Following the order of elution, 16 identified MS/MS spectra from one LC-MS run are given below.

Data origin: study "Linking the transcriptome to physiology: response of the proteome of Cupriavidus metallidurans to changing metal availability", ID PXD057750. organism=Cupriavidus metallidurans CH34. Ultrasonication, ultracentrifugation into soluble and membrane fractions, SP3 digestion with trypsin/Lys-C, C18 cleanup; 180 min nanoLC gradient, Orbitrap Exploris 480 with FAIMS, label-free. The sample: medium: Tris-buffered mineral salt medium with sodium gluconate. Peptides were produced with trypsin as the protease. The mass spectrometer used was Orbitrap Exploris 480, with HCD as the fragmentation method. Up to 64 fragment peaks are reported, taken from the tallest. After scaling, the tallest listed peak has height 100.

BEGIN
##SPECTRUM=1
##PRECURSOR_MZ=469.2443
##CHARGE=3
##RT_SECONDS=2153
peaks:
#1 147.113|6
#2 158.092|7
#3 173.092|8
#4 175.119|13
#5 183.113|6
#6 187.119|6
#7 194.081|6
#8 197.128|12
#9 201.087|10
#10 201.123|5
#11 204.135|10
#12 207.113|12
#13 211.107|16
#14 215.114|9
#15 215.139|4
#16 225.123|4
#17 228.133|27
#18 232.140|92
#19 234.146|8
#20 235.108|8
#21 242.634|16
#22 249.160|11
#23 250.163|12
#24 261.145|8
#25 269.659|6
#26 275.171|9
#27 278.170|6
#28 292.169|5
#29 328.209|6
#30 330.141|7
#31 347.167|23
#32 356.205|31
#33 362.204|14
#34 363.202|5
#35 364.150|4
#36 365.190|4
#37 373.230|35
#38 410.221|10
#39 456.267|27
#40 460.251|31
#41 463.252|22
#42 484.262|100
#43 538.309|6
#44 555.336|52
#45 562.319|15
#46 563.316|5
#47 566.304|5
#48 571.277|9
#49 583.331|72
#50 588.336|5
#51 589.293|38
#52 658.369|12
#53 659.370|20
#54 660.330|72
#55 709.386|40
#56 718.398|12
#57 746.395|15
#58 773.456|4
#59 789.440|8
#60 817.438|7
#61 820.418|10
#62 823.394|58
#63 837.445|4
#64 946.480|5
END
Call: RAQQVYAELDGR [0.99]
Precursor mass error: +0.1 ppm
Order taken from the database: R1-Q3
Annotated peaks:
y1-NH3: 158.092
internal AE-CO: 173.092
y1: 175.119
internal AE: 201.087
internal YA-CO: 207.113
y2-NH3: 215.114
y2: 232.140
internal YA: 235.108
b4++: 242.634
b5++: 292.169
a3: 328.209
y3-NH3: 330.141
y3: 347.167
b3: 356.205
internal YAE: 364.150
b6-NH3++: 365.190
a4: 456.267
y4: 460.251
b4: 484.262
a5: 555.336
b5-NH3: 566.304
b5: 583.331
y5: 589.293
y6: 660.330
a6: 718.398
b6: 746.395
a7: 789.440
b7: 817.438
y7: 823.394
b8: 946.480
Further peaks fit a co-eluting peptide: VQFVTSAGK, charge 2, m/z 468.76; its peaks: y1 147.113, y2 204.135, b2 228.133, y3 275.171, y4 362.204, y5 463.252, y6 562.319, y7 709.386, y8 837.445

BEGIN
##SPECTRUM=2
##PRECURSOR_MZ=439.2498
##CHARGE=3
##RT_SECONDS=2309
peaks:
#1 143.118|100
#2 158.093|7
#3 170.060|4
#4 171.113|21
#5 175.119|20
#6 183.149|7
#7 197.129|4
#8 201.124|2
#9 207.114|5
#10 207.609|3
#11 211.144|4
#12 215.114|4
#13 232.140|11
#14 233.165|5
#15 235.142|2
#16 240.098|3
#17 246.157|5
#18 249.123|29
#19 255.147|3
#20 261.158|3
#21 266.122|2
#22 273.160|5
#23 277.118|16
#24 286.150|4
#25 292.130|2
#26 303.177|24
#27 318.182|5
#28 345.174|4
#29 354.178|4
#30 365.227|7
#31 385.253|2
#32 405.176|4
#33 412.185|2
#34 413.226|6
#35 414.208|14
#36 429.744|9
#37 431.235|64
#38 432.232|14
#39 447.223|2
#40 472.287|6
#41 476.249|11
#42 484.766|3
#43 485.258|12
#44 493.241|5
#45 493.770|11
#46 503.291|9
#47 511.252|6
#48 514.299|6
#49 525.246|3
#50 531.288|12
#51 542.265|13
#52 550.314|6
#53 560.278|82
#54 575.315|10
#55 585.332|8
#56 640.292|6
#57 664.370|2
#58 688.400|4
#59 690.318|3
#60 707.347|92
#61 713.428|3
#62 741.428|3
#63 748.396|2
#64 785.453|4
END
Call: RSSTVPLVTEAR [0.99]
Precursor mass error: +1.5 ppm
Order taken from the database: R1-V5, T9-E10
Annotated peaks:
y1-NH3: 158.093
y1: 175.119
b4-H2O++: 207.609
y2: 246.157
a3: 303.177
b4-H2O: 414.208
y4: 476.249
a5: 503.291
b5: 531.288
y5: 575.315
y6: 688.400
a7: 713.428
b7: 741.428
y7: 785.453
Further peaks fit a co-eluting peptide: GLFEQAGR, charge 2, m/z 439.23; its peaks: b2 171.113, y2 232.140, b3 318.182, y4 431.235, b4 447.223, y5 560.278, y6 707.347

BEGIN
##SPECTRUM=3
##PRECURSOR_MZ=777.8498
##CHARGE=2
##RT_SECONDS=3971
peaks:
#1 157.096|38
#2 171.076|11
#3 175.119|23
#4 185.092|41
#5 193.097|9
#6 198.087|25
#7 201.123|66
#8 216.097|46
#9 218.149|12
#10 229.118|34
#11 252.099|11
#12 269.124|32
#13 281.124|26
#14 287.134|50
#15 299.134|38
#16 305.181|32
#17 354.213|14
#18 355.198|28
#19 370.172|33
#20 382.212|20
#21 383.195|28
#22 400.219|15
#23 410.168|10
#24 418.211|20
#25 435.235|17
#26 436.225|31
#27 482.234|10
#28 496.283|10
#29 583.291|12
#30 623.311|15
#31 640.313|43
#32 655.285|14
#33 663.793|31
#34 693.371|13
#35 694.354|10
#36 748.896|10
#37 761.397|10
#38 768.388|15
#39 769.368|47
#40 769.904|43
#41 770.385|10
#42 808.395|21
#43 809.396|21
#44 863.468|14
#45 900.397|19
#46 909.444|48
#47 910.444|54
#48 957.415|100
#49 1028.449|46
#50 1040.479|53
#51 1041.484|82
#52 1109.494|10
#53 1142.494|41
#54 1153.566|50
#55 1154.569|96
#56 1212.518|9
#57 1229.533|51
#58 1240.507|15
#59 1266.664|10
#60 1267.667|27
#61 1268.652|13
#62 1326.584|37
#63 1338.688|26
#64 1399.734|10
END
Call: VEPSNAGMEGFMSAK [0.99]
Precursor mass error: -0.2 ppm
Order taken from the database: V1-E2, M8-E9, A14-K15
Annotated peaks:
a2: 201.123
y2: 218.149
b2: 229.118
internal PSN-H2O: 281.124
internal PSN: 299.134
y3: 305.181
internal PSNA: 370.172
y4-H2O: 418.211
y4: 436.225
y5: 583.291
y6: 640.313
y13-NH3++: 655.285
y13++: 663.793
y8: 900.397
y9: 957.415
y10: 1028.449
y11: 1142.494
y12-NH3: 1212.518
y12: 1229.533
y13: 1326.584
Further peaks fit a co-eluting peptide: QSAILMTNATSPYR, charge 2, m/z 776.89; its peaks: y1 175.119, b2 216.097, b3 287.134, b4 400.219, y3 435.235, y5 623.311, y6 694.354, y7 808.395, y8 909.444, y9 1040.479, y10 1153.566

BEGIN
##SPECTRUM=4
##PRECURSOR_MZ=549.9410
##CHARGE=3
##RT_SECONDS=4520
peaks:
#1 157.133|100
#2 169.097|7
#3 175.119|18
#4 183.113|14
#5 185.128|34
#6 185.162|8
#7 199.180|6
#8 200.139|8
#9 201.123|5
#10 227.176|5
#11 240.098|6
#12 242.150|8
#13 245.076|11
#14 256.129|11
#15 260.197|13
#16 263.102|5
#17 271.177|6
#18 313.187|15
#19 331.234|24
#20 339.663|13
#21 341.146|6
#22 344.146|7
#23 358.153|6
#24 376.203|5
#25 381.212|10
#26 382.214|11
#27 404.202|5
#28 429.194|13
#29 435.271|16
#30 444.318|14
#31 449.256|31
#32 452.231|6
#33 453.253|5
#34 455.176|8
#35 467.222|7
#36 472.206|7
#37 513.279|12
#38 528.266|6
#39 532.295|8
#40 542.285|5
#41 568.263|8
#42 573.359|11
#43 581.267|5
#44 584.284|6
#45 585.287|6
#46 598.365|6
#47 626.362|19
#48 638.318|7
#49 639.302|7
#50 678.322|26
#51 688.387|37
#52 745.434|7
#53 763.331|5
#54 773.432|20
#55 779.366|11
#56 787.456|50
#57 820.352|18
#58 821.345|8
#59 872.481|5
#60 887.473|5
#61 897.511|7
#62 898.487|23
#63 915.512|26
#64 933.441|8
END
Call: QQTMLLLGSGHC[Carbamidomethyl]FR [0.90]
Precursor mass error: -0.6 ppm
Order taken from the database: Q1-L6, S9-F13
Annotated peaks:
y1: 175.119
b2-NH3: 240.098
b3-NH3: 341.146
y8++: 467.222
b5-H2O: 584.284
y6: 763.331
y7: 820.352
y8: 933.441

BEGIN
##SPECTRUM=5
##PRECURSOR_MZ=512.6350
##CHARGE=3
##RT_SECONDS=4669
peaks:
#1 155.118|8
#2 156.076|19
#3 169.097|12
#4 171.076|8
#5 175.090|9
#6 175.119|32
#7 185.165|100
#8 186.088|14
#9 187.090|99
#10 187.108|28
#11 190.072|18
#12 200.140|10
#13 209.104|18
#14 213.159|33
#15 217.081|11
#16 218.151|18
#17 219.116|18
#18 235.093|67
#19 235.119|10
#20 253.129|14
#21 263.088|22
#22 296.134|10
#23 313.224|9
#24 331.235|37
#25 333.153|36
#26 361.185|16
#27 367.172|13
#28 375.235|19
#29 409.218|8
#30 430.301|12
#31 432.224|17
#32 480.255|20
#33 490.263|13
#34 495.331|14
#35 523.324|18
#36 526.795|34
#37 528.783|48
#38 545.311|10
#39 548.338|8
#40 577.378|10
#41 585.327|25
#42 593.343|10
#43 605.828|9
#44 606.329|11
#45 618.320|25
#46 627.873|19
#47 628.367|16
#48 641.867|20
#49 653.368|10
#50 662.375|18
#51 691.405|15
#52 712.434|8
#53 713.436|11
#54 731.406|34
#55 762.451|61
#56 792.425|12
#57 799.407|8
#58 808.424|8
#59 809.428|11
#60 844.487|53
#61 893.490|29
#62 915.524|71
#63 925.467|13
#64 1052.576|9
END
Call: LVIGTHALIQDTVR [0.99]
Precursor mass error: +0.0 ppm
Order taken from the database: L1-V2, G4-T5, T12-V13
Annotated peaks:
y1: 175.119
a2: 185.165
b2: 213.159
internal GTH: 296.134
internal GTHA: 367.172
y3: 375.235
internal IGTH: 409.218
y4: 490.263
y9++: 526.795
y11++: 605.828
y11++ 13C: 606.329
y5: 618.320
y12-H2O++: 653.368
y12++: 662.375
y6: 731.406
y7: 844.487
y8: 915.524
y9: 1052.576

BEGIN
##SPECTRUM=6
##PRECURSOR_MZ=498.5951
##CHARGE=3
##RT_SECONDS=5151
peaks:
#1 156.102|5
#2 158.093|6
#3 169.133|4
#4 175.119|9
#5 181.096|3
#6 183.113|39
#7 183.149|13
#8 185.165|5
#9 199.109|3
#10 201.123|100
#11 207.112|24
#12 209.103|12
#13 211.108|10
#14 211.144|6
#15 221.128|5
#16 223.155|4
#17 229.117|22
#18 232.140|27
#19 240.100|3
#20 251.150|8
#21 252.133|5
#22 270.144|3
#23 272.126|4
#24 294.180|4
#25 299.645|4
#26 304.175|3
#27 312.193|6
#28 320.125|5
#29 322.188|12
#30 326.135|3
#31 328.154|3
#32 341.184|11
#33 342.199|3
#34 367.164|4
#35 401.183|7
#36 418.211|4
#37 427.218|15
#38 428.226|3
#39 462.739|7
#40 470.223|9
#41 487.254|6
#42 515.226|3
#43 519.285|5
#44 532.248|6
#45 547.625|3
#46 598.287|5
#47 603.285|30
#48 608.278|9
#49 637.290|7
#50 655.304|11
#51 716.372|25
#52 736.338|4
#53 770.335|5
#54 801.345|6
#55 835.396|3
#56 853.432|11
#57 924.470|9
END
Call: EVDLLAHLANADGR [0.99]
Precursor mass error: +0.0 ppm
Order taken from the database: E1-V2, D3-L4, A11-D12
Annotated peaks:
y1-NH3: 158.093
y1: 175.119
a2: 201.123
internal AH: 209.103
b2-H2O: 211.108
internal HL-CO: 223.155
b2: 229.117
y2: 232.140
internal HL: 251.150
internal LAH: 322.188
b3-H2O: 326.135
y4-NH3: 401.183
y4: 418.211
y8++: 427.218
y9++: 462.739
y5-NH3: 515.226
y10++: 519.285
y5: 532.248
y6: 603.285
y7: 716.372
y8: 853.432
y9: 924.470

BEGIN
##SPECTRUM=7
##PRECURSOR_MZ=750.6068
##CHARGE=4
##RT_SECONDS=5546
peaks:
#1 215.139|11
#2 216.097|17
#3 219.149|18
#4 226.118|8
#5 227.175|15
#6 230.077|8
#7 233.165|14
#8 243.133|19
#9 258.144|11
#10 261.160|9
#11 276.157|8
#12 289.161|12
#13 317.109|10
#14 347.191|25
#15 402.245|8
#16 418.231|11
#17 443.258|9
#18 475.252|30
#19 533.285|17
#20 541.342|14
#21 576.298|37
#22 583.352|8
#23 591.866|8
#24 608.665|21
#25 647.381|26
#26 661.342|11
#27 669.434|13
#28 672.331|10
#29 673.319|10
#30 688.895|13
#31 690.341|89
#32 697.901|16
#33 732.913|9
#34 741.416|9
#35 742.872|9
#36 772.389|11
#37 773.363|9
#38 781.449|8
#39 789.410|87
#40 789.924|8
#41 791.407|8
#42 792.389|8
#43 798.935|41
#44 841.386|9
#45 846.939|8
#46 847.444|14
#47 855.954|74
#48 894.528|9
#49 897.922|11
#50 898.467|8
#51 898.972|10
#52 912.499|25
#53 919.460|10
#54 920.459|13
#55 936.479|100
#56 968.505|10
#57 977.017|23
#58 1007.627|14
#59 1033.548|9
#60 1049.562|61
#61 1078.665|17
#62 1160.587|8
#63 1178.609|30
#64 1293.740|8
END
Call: KWQDQSGQDKYSTEIVADQMQMLGGR [0.90]
Precursor mass error: +2.3 ppm
Order taken from the database: K1-S6, G7-E14, V16-D18, G24-R26
Annotated peaks:
y3: 289.161
y4: 402.245
y5: 533.285
y6: 661.342
b6: 773.363
y7: 792.389
b14++: 841.386
b15++: 897.922
y8: 920.459
Further peaks fit a co-eluting peptide: ILKGEKPGAIASQTSDNLELFVNTGAAEK, charge 4, m/z 751.15; its peaks: b2 227.175, y2 276.157, y3 347.191, y4 418.231, y5 475.252, y6 576.298, b6 669.434, y7 690.341, y8 789.410, y9 936.479, b10 1007.627, y10 1049.562, b11 1078.665, y11 1178.609

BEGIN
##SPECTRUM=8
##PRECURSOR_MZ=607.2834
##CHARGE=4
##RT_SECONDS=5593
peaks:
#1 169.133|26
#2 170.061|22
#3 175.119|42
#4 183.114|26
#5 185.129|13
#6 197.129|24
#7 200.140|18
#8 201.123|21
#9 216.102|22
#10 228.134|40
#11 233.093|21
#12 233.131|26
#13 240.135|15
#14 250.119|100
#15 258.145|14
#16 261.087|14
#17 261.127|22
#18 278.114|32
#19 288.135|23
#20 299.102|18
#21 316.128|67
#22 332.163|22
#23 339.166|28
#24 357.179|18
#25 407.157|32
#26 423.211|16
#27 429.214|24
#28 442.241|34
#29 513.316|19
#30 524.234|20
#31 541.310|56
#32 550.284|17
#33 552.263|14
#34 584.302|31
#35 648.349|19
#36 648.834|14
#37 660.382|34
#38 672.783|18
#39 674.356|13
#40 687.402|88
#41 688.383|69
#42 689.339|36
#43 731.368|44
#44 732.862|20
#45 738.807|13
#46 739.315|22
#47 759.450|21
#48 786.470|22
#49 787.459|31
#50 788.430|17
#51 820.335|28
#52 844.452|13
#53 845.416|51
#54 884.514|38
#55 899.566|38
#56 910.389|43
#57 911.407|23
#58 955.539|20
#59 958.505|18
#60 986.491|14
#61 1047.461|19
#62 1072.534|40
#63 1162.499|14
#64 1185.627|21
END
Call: RGVEVFVYDQADHGFNC[Carbamidomethyl]WAR [0.90]
Precursor mass error: +0.9 ppm
Order taken from the database: R1-E4, D9-A11, G14-A19
Annotated peaks:
y1: 175.119
b4: 442.241
a5: 513.316
y8++: 524.234
b5: 541.310
a6: 660.382
y11-NH3++: 672.783
b6: 688.383
y12++: 738.807
y12++ 13C: 739.315
y13++: 820.335
y7: 910.389
y8: 1047.461
y9: 1162.499
Further peaks fit a co-eluting peptide: NYEVQINIGVHEFEK, charge 3, m/z 606.97; its peaks: b2 278.114, b3 407.157, y4 552.263, y7 845.416, y8 958.505, y10 1185.627

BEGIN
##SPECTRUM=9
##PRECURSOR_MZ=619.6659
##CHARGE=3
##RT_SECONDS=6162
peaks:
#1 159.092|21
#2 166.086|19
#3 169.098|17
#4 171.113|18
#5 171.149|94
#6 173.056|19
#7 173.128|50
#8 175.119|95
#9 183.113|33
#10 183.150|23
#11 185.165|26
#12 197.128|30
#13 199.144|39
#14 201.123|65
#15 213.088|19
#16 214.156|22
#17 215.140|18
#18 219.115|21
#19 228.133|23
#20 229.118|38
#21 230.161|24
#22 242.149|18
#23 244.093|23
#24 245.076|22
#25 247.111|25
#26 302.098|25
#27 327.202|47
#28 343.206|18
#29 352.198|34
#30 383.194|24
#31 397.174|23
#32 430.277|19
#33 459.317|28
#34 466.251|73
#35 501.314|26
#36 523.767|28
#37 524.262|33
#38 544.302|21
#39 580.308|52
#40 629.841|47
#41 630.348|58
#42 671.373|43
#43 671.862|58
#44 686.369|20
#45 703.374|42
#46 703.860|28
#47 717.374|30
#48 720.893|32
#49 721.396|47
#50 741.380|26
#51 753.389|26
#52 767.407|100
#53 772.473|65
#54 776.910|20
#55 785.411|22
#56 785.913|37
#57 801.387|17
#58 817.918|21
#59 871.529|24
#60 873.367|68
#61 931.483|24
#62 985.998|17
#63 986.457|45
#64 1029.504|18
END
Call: RESQENELVTGLAAALR [0.90]
Precursor mass error: +0.4 ppm
Order taken from the database: R1-E7, T10-L12
Annotated peaks:
y1: 175.119
y4: 430.277
y5: 501.314
b14-NH3++: 741.380
y8: 772.473
b15++: 785.411
b15++ 13C: 785.913
y9: 871.529
b7: 873.367
b8: 986.457

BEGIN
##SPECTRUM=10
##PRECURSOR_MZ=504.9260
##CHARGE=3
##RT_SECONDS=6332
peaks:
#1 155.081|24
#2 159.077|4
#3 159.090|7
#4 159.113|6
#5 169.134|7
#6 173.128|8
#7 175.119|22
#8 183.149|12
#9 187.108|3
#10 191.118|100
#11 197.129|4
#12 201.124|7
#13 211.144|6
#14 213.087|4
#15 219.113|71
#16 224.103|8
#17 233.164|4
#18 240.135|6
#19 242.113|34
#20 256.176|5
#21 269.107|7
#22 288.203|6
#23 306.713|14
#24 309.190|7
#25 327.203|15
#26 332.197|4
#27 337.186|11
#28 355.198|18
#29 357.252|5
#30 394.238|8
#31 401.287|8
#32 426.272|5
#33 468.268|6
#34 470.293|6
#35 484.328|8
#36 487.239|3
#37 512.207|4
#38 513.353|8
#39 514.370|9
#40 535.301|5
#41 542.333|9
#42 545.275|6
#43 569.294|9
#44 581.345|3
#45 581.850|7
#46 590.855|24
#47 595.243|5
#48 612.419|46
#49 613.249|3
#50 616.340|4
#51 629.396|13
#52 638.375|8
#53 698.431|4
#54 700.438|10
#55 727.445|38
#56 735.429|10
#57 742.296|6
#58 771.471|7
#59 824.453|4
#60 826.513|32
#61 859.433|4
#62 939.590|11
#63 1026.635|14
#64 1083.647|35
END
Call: HMGWTEAADLIIR [0.90]
Precursor mass error: +0.5 ppm
Order taken from the database: H1-M2, G3-W4
Annotated peaks:
Imm-W: 159.090
y1: 175.119
b2: 269.107
y2: 288.203
y3: 401.287
b4: 512.207
y4: 514.370
b5-H2O: 595.243
b5: 613.249
y5: 629.396
y6: 700.438
b6: 742.296
y7: 771.471
Further peaks fit a co-eluting peptide: AFLPGSLVDVRPIK, charge 3, m/z 504.64; its peaks: b2 219.113, b3 332.197, y3 357.252, y4 513.353, y5 612.419, y6 727.445, y7 826.513, y9 1026.635, y10 1083.647

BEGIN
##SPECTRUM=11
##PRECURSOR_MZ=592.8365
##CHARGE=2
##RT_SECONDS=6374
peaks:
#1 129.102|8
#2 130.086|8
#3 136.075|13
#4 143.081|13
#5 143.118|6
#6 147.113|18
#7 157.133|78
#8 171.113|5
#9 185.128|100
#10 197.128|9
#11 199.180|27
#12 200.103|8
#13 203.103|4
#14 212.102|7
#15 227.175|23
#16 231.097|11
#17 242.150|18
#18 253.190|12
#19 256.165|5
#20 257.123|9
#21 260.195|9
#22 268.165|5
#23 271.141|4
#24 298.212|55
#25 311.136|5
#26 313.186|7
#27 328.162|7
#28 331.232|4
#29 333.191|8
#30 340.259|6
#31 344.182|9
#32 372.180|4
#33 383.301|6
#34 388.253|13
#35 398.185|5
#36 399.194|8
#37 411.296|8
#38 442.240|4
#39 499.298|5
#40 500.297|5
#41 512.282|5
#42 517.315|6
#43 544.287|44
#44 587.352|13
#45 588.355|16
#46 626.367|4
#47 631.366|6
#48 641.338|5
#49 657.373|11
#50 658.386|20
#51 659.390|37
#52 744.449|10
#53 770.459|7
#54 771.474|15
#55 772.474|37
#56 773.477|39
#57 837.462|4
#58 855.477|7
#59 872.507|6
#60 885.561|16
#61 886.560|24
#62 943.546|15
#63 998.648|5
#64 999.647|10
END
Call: ALTELIPNWK [0.99]
Precursor mass error: -1.4 ppm
Order taken from the database: A1-L2, T3-E4, P7-N8
Annotated peaks:
y1-H2O: 129.102
y1-NH3: 130.086
y1: 147.113
a2: 157.133
b2: 185.128
b3-H2O: 268.165
y2: 333.191
internal LTE: 344.182
y4: 544.287
y5: 657.373
y6: 770.459
Further peaks fit a co-eluting peptide: ALLLLAAQGAIK, charge 2, m/z 591.38; its peaks: y2 260.195, b3 298.212, y3 331.232, y4 388.253, b4 411.296, y6 587.352, y7 658.386, y8 771.474

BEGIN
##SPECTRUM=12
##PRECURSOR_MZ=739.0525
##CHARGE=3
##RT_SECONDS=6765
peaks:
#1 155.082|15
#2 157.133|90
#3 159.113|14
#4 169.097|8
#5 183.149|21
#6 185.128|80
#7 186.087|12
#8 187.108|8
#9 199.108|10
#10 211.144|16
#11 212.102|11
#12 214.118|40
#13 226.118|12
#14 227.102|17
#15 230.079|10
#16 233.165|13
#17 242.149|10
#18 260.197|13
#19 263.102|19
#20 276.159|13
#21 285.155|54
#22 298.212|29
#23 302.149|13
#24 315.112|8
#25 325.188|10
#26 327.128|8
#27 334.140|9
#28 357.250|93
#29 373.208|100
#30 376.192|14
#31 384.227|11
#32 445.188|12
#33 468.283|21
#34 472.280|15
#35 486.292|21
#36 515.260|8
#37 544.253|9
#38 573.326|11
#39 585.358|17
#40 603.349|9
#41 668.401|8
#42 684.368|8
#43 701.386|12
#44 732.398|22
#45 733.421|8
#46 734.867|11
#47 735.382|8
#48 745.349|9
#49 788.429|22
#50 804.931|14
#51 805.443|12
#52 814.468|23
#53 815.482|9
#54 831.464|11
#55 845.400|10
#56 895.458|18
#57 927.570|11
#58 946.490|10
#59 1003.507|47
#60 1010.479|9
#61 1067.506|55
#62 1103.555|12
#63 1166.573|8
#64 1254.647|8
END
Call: VNAVC[Carbamidomethyl]PGFVNTEILQTVPEK [0.99]
Precursor mass error: +0.1 ppm
Order taken from the database: V1-N2, P6-F8, V9-I13, E19-K20
Annotated peaks:
y3++: 187.108
b2: 214.118
y2: 276.159
b3: 285.155
internal PGF: 302.149
internal C[Carbamidomethyl]PG: 315.112
y3: 373.208
b4: 384.227
internal NAVC[Carbamidomethyl]: 445.188
y4: 472.280
internal PGFVN: 515.260
b5: 544.253
y5: 573.326
y6-NH3: 684.368
y6: 701.386
y7: 814.468
b8: 845.400
y11-NH3: 1254.647

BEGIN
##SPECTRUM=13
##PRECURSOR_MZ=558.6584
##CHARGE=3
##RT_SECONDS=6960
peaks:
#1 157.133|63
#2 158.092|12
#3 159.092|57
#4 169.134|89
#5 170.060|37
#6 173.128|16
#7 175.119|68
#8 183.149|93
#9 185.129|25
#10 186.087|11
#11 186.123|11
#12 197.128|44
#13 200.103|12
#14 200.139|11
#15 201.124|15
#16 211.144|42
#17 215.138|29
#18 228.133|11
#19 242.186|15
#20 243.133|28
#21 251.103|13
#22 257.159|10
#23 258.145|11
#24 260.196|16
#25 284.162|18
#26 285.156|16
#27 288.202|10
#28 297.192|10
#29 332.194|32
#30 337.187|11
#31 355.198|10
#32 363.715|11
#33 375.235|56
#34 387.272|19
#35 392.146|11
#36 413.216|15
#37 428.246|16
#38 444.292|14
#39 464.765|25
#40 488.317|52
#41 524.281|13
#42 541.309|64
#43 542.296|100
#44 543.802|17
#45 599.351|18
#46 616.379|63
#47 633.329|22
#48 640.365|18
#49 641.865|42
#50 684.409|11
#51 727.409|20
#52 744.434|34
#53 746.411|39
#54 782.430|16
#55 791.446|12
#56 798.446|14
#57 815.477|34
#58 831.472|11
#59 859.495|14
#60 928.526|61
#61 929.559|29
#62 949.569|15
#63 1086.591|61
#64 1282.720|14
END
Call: IKFDELLAQQISLR [0.99]
Precursor mass error: +1.3 ppm
Order taken from the database: I1-K2, F3-E5
Annotated peaks:
y1-NH3: 158.092
y1: 175.119
b3-H2O++: 186.123
b2: 242.186
y2: 288.202
y6-H2O++: 363.715
y3: 375.235
internal FDE: 392.146
y4: 488.317
y5-NH3: 599.351
y5: 616.379
b5: 633.329
b11-NH3++: 641.865
y6-NH3: 727.409
y6: 744.434
b6: 746.411
y7-NH3: 798.446
y7: 815.477
b7: 859.495
b11-NH3: 1282.720

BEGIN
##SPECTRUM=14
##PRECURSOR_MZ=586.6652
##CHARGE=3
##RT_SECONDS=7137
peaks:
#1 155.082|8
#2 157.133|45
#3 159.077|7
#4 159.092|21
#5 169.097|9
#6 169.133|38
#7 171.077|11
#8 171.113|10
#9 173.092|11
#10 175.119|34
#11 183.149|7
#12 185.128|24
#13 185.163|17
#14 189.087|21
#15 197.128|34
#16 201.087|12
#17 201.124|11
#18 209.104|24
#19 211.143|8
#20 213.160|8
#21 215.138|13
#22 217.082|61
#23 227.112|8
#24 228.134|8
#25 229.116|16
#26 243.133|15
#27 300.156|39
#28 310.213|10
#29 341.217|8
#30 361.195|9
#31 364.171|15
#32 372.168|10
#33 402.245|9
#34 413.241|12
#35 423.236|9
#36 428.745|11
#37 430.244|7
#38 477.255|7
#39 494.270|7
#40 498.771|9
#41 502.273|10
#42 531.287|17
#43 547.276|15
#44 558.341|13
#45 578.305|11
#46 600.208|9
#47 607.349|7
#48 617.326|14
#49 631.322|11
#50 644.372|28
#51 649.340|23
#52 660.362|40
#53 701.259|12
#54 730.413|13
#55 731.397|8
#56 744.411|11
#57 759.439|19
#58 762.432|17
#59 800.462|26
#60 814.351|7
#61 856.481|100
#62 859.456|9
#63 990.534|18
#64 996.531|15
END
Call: KDYPLIEVGVLELNR [0.90]
Precursor mass error: +0.8 ppm
Order taken from the database: K1-L5, G9-V10, L13-N14
Annotated peaks:
y1: 175.119
y3: 402.245
y4: 531.287
b5: 617.326
y5: 644.372
b6: 730.413
y7: 800.462
b7: 859.456

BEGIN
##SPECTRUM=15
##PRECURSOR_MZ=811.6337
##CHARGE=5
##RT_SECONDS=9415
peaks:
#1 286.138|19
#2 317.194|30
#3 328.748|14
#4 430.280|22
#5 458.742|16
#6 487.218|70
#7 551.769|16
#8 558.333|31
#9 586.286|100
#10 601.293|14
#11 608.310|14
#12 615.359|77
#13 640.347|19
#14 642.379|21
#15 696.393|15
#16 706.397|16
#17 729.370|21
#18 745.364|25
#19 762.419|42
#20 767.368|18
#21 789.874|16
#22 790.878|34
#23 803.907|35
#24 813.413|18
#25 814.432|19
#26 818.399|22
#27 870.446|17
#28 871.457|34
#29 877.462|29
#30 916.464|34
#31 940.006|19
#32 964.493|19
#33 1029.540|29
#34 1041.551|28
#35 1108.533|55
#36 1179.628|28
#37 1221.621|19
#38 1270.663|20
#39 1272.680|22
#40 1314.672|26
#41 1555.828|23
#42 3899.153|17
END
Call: GEVPPDHLAEGVLLQPVIDTKPELWVLGSSDFGGALAAR [0.90]
Precursor mass error: +2.7 ppm
Order taken from the database: G1-V3, P4-A9, E10-G11, L14-Q15, P16-V26, G28-S29, G34-A35, A37-R39
Annotated peaks:
b3: 286.138
y3: 317.194
y4: 430.280
b11++: 551.769
y6: 558.333
b12++: 601.293
y7: 615.359
y15-NH3++: 745.364
y8: 762.419
y9: 877.462
b9: 916.464
y10: 964.493
y20-NH3++: 1029.540
y12: 1108.533
y13: 1221.621
b13: 1314.672
b15: 1555.828

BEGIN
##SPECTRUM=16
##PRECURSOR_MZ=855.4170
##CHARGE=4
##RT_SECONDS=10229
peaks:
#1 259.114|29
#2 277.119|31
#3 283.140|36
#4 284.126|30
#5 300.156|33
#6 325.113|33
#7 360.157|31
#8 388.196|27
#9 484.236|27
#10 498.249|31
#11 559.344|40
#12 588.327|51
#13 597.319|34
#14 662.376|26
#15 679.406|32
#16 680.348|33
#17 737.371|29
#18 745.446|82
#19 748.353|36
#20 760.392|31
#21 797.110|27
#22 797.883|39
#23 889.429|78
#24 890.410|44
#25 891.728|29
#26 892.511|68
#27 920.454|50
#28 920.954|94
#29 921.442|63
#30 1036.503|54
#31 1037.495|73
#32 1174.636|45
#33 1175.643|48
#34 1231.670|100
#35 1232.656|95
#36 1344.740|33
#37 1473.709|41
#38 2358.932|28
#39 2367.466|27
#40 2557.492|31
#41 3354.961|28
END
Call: VPDATLYEFFETESEGC[Carbamidomethyl]VLGPNAFSVAELVK [0.90]
Precursor mass error: +1.8 ppm
Order taken from the database: V1-T5, F10-V18, P21-A23, S25-V26, A27-K31
Annotated peaks:
internal PNA: 283.140
internal PDA: 284.126
internal VAE: 300.156
b5: 484.236
y5: 559.344
b6: 597.319
y7: 745.446
b7: 760.392
b8: 889.429
y8: 892.511
b9: 1036.503
y11: 1174.636
y11 13C: 1175.643
y12: 1231.670
y13: 1344.740